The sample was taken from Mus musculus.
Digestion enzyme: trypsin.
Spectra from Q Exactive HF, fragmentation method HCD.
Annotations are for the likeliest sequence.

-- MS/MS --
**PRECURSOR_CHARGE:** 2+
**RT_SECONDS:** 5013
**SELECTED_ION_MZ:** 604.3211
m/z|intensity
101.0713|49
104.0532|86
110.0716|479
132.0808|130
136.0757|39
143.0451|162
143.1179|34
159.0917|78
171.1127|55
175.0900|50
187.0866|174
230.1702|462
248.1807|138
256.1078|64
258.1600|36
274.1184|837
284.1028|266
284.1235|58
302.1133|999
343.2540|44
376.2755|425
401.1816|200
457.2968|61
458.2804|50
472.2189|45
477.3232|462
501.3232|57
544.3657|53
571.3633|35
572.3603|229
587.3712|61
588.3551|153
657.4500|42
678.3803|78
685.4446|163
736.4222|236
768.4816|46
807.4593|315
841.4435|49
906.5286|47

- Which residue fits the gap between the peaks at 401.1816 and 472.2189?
  That is a gap of 71.0373, so it matches alanine (A) (residue mass 71.0371).

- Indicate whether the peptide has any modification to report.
  Yes. On the peptide: a TMT 6/10/11-plex tag on K8.

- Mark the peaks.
  - 302.1133: b2
- 274.1184: a2
- 477.3232: y2
- 230.1702: tag ion
- 376.2755: y1
- 807.4593: y5
- 284.1028: b2-18
- 736.4222: y4
- 401.1816: b3
- 588.3551: y3-17
- 104.0532: immonium M
- 159.0917: immonium W
- 587.3712: y3-18
- 171.1127: internal VA
- 101.0713: immonium Q
- 906.5286: y6
- 472.2189: b4
- 143.1179: internal VA-28

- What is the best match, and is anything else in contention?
  DWVAMQTK(+229.16)
Assignment confidence: firm, 99%

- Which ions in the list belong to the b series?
  b2, b3 and b4.